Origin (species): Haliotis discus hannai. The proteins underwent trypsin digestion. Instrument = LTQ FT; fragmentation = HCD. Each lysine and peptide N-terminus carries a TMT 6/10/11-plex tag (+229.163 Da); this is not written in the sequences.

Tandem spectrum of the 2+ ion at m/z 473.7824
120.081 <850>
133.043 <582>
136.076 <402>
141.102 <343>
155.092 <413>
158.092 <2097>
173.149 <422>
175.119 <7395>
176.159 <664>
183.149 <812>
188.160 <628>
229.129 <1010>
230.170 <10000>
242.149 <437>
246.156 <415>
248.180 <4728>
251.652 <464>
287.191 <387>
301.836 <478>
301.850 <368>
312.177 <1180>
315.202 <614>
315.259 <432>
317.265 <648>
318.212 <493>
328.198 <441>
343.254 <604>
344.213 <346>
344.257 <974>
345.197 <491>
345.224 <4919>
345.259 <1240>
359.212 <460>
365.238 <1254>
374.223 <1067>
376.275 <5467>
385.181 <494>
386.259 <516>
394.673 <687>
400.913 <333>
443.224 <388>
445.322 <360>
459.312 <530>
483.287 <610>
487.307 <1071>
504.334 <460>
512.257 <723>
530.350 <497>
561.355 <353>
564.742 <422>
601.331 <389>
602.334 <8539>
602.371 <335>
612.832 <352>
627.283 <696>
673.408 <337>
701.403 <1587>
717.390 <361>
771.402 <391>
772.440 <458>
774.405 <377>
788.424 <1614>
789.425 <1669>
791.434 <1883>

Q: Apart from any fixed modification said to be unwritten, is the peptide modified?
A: No, nothing to report.

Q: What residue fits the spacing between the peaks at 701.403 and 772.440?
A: The spacing comes out at 71.037. That corresponds to alanine (A), residue mass 71.037.

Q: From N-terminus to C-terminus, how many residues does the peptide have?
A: It contains 7 residues.

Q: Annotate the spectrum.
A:
175.119  y1 +R
246.156  y2 +A
345.224  y3 +V
343.254  b1 +L
487.307  b3 +SG
602.334  b4 +D
701.403  b5 +V
772.440  b6 +A
158.092  y1-NH3
229.129  y2-NH3
328.198  y3-NH3
443.224  y4-NH3
315.259  a1
459.312  a3
673.408  a5
230.170  cleaved tag

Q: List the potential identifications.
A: LSGDVAR
Confidence: fairly confident, 90%

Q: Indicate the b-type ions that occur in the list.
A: b1, b3, b4, b5 and b6.